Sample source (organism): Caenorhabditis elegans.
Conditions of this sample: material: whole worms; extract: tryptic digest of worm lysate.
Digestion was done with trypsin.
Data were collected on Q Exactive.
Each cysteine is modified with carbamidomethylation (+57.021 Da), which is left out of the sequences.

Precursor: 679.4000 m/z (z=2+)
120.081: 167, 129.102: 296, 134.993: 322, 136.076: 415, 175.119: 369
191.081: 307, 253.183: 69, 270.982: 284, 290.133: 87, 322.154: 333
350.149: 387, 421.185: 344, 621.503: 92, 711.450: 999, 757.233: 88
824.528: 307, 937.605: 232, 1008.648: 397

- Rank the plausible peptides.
  YWALLPVNLIR
Reliability: 99%

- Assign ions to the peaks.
  y1	175.119
y6	711.450
y7	824.528
y8	937.605
y9	1008.648
b2	350.149
b3	421.185
a2	322.154
immonium Y	136.076

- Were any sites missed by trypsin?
  Zero.